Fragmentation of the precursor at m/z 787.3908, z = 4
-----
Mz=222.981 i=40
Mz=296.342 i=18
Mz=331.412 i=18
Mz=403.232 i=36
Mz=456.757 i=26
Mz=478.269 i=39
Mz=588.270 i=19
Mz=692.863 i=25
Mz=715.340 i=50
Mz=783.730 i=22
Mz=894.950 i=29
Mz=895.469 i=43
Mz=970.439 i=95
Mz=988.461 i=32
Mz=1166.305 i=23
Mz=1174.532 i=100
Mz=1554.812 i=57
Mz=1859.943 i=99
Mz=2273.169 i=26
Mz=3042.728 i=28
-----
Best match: RTVDDQWSWLAYAGLWQDPLRADLDR
Conf.: good
Molecular formula: C142H208N40O42
Monoisotopic mass: 3145.5370 Da
Share of listed intensity explained: 68%
Bonds covered: 9 of 25
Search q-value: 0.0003
Source protein: Argininosuccinate synthase (argG, A0A060HL48)
Residues: 304-329
Organism: Nitrososphaera viennensis
Measured neutral mass: 3145.534 Da
Fragment ions:
- y3, 403.232
- y8++, 478.269
- y11++, 692.863
- y13, 1554.812
- y15++, 894.950
- y16, 1859.943
- b6, 715.340
- b8, 988.461
- b9, 1174.532
- b8-H2O, 970.439

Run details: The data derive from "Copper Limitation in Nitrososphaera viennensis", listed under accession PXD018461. Sample: Nitrososphaera viennensis EN76. The study examines how the soil ammonia-oxidizing archaeon Nitrososphaera viennensis responds to copper limitation induced by the chelator TETA. Transcriptomics compared copper-limited and copper-replete cultures. Proteomics covered only two copper-limited cultures harvested on day 13, with no control proteomes. Conditions of this sample: strain: EN76; material: cells; treatment: copper limitation (TETA chelator); time: 13 days; extract: TRIzol protein extract. The digestion used trypsin. Acquired on Q Exactive Plus. Multiply charged fragments may be listed at their singly charged m/z, since the data were charge-deconvoluted.